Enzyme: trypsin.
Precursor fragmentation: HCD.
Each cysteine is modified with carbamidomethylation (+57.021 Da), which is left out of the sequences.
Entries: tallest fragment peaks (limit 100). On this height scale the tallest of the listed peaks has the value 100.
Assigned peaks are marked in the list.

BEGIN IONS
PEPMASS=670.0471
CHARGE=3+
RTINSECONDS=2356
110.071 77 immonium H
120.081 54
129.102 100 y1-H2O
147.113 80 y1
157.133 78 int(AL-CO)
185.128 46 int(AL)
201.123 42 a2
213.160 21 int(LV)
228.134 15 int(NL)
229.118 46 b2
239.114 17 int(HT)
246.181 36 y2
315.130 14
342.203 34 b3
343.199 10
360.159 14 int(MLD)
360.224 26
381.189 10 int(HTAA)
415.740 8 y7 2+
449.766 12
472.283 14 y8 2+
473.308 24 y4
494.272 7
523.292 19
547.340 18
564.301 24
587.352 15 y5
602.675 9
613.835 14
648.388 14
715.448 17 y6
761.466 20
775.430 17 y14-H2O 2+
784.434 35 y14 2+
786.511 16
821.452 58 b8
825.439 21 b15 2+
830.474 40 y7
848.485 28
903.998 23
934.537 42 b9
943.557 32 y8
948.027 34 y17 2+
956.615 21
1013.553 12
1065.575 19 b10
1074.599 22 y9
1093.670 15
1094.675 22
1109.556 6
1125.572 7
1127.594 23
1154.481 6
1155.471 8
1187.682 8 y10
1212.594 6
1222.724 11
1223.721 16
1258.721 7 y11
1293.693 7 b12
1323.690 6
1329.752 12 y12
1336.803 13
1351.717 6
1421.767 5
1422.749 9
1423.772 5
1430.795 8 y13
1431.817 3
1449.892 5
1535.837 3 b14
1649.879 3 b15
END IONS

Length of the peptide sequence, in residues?
Residue count: 18.

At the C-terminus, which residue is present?
Lysine (K).

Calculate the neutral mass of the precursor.
Result 2007.119 Da; calc: (m/z − 1.00728) × 3.

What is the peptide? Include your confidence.
LDLVHTAALMLDKNNLVK
Confidence: very strong, 99%

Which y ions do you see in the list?
y1, y2, y4, y5, y6, y7, y8, y9, y10, y11, y12, y13, y14 and y17.

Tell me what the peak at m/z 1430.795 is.
Assignment for m/z 1430.795: y13, i.e. the last 13 residues (TAALMLDKNNLVK), charge 1+.

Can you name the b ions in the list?
b2, b3, b8, b9, b10, b12, b14 and b15.